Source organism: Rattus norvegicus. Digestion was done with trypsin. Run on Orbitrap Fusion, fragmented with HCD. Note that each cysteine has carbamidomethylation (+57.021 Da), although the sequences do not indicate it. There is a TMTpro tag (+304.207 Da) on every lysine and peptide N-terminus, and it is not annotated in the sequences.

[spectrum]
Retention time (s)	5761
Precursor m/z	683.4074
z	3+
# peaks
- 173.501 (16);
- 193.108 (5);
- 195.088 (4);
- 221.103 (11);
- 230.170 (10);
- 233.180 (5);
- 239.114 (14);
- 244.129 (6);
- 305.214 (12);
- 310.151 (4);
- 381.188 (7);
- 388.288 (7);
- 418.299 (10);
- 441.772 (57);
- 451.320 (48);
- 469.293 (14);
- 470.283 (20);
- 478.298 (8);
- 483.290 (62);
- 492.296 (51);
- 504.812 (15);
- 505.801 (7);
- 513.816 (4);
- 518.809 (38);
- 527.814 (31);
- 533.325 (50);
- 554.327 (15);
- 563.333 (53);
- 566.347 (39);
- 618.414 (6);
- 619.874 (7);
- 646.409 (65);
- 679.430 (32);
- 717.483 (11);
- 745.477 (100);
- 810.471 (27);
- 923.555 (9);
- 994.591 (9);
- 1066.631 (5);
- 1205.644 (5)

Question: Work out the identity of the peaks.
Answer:
- b(4), 745.477
- b(3), 646.409
- b(6)-H2O++, 483.290
- b(5)++, 441.772
- b(8)++, 563.333
- b(6)++, 492.296
- b(2), 533.325
- y(1), 451.320
- y(2), 566.347
- b(7)-H2O++, 518.809
- y(3), 679.430
- b(7)++, 527.814
- y(4), 810.471
- b(8)-H2O++, 554.327
- int(HT), 239.114
- intact tag, 305.214
- a(4), 717.483
- int(HT-H2O), 221.103
- b(1), 418.299
- y(5), 923.555
- y(6), 994.591
- int(HTAA), 381.188
- b(9)++, 619.874
- a(3), 618.414
- int(TAA), 244.129
- int(HTA), 310.151

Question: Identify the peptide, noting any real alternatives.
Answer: LDLVHTAALMLDK, 99%

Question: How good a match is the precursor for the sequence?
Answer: The m/z calculates to 683.4072, so the error is +0.3 ppm.

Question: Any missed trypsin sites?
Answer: No missed cleavages.